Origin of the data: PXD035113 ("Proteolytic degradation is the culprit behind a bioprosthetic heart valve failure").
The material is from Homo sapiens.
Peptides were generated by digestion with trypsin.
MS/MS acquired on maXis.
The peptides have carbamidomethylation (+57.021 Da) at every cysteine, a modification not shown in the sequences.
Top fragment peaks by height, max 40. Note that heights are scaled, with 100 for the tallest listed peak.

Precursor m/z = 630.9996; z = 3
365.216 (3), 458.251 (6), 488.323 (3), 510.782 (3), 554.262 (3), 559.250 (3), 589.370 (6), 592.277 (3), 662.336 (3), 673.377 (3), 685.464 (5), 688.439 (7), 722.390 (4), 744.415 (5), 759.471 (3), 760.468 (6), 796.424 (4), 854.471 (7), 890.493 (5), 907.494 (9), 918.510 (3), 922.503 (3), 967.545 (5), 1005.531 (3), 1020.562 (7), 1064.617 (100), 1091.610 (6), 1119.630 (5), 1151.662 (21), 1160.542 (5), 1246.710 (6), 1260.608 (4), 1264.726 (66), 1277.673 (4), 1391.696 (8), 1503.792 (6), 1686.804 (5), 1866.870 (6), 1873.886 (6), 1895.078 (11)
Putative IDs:
1. WLSINGEAIYASKPWR [0.99]
Modifications: none
Formula: C89H131N23O23
Mass error: -1.0 ppm
Intensity explained: 15%
Cleavages seen: 9 of 15
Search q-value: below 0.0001
Organism: Homo sapiens
Neutral mass: 1889.977 Da
Matched peaks: 458.25 = y3+ | 673.38 = y5+ | 744.42 = y6+ | 907.49 = y7+ | 1020.56 = y8+ | 510.78 = y8++ | 1091.61 = y9+ | 1277.67 = y11+ | 1391.70 = y12+ | 796.42 = y14++